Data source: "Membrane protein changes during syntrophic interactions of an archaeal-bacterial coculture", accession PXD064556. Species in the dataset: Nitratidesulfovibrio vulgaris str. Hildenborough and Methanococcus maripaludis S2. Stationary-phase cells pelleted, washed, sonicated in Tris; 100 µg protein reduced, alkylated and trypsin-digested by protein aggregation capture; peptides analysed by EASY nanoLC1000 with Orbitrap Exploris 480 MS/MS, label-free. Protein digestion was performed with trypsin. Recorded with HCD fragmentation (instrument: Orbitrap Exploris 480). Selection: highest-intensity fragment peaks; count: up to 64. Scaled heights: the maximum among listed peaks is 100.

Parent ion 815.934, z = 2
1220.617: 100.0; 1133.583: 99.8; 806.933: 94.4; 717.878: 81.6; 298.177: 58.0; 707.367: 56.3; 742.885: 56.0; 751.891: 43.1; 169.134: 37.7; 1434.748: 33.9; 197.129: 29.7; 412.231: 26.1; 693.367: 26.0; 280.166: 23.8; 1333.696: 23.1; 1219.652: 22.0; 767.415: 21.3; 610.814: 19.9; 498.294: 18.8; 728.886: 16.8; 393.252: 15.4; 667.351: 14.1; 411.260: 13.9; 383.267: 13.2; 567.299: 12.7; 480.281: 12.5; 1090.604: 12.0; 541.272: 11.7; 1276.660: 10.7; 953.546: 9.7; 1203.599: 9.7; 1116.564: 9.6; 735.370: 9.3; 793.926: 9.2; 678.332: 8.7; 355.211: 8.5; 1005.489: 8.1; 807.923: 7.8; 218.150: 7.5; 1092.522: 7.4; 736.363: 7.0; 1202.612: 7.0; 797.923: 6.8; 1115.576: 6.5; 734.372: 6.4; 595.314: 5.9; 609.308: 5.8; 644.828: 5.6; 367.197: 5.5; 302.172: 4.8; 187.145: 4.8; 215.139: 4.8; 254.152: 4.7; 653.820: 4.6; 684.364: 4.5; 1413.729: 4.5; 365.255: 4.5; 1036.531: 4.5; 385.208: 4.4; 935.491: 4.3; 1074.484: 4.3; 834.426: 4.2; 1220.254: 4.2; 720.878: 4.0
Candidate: PVTISPTTRHEGHAK - 99%
Modified residues: none
Share of listed intensity explained: 83%
Backbone bonds with an ion: 13 of 14
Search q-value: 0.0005
Source protein: Coenzyme F420 hydrogenase subunit alpha (fruA, Q6LXG9)
Position in protein: 4-18
Taxon: Methanococcus maripaludis
Observed mass: 1629.853 Da
Specificity: one end was not made by the enzyme
Identified fragments:
169.134: a2
187.145: int(TI-CO)
197.129: b2
215.139: int(TI)
218.150: y2
280.166: b3-H2O
298.177: b3
302.172: int(TIS)
355.211: y3
383.267: a4
393.252: b4-H2O
411.260: b4
412.231: y4
480.281: b5-H2O
498.294: b5
541.272: y5
567.299: y10^2
610.814: y11^2
667.351: y12^2
678.332: y6
707.367: b13^2
717.878: y13^2
734.372: b14-NH3^2
742.885: b14^2
767.415: y14^2
806.933: p-H2O^2
935.491: y8
953.546: b9
1036.531: y9
1090.604: b10
1115.576: y10-H2O
1116.564: y10-NH3
1133.583: y10
1202.612: b11-NH3
1203.599: y11-NH3
1219.652: b11
1220.617: y11
1276.660: b12
1333.696: y12
1413.729: b13
1434.748: y13